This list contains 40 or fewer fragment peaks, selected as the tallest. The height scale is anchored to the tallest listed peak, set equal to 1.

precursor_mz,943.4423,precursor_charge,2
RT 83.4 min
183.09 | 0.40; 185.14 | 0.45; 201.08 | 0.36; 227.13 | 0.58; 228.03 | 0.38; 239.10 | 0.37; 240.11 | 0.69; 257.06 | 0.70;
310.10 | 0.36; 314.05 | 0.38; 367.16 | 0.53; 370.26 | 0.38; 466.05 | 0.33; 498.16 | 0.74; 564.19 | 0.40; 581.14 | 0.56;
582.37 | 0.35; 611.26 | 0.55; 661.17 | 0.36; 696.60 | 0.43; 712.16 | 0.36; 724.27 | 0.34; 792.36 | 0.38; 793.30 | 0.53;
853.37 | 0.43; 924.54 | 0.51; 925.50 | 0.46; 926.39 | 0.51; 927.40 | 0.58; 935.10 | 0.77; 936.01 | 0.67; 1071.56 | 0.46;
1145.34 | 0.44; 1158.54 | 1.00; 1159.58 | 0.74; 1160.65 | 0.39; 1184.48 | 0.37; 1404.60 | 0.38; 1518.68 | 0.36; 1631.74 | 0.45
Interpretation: (pyro)-QQLNNM(ox)SFAEIIMGYK (confidence 0.99)
Mods: cyclisation to pyroglutamate on the N-terminus and oxidation on M6; Calculated mass: 1884.8750 Da; Explained intensity: 38%; Cleavages seen: 11 of 15; Protein: Signal transducer and activator of transcription 3 (STAT3, P40763)
Ions assigned:
b2	240.11
y2	310.10
y3	367.16
y4	498.16
b5-NH3	564.19
b5	581.14
y5	611.26
y6	724.27
y7	853.37
y8	924.54
y9	1071.56
y10	1158.54
y10 13C	1159.58

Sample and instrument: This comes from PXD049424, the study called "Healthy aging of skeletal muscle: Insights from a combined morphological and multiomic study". Derived from Homo sapiens. Sample conditions: material: skeletal muscle biopsy; clinical group: healthy (no neuromuscular disorder); extract: whole tissue protein lysate, tryptic digest. For digestion, trypsin was used. Instrument: Orbitrap Fusion Lumos (fragmentation by HCD). Fragment tolerance: 0.5 m/z.